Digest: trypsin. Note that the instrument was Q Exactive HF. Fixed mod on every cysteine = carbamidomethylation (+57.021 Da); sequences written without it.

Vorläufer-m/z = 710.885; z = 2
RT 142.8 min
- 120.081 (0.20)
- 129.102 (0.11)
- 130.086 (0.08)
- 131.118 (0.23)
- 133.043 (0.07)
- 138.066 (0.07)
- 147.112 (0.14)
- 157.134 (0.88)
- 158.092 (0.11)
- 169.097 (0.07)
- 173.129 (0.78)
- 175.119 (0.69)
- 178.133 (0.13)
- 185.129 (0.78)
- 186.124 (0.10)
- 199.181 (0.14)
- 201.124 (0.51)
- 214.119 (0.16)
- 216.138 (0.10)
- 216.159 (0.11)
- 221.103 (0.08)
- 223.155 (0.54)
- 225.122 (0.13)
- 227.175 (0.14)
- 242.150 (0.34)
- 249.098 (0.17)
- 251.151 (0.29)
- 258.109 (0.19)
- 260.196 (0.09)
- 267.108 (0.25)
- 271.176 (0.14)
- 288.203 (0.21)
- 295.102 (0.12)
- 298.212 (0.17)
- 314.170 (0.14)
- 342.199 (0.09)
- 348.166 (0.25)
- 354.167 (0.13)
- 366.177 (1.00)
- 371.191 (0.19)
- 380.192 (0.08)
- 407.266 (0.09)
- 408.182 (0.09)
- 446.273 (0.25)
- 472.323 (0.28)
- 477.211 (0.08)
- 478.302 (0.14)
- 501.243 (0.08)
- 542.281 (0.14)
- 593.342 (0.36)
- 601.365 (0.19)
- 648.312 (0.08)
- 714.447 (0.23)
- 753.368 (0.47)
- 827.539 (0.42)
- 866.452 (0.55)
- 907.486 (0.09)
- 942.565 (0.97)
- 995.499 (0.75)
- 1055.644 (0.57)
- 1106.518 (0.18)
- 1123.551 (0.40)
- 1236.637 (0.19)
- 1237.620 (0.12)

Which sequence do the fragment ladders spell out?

The precursor ion (m/z 710.885, charge 2+) has a neutral mass of 1419.755 Da.

y series, C-terminal residue first, counted from water plus a proton (19.018):
y1 175.119: +156.101 = R
y2 288.203: +113.084 = L/I
y4 446.273: +158.070 = a gap, perhaps A + S, or G + T
y5 593.342: +147.069 = F
y6 753.368: +160.026 = C(+57.02)
y7 866.452: +113.084 = L/I
y8 995.499: +129.047 = E
y9 1123.551: +128.052 = Q
y10 1236.637: +113.086 = L/I
Last y -> MH+ (whole peptide): 184.13 = a gap, perhaps A + L/I

b series, reading in from the N-terminus, initial value a proton (1.007):
b2 185.129: +184.122 = a gap, perhaps A + L/I
b3 298.212: +113.083 = L/I

From these steps alone: {184.122}LQELCF{158.070}LR. L is written for L/I.

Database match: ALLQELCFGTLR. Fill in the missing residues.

184.122 Da is AL, whose residues add up to 184.121.
158.070 Da is GT, whose residues add up to 158.069.
The whole peptide comes to 1419.754 Da, against 1419.755 measured.

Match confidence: near certain
Fragment assignments:
F immonium	120.081
C(cam) immonium	133.043
a2	157.134
y1-NH3	158.092
y1	175.119
b2	185.129
y2-NH3	271.176
y2	288.203
b3	298.212
int LQE	371.191
y4	446.273
y5	593.342
y6	753.368
y7	866.452
y8	995.499
y9-NH3	1106.518
y9	1123.551
y10	1236.637
Another precursor seems to contribute: VEHIDLLEAIIR (2+), giving b3 366.177, y4 472.323, y5 601.365, y6 714.447, y7 827.539, y8 942.565, y9 1055.644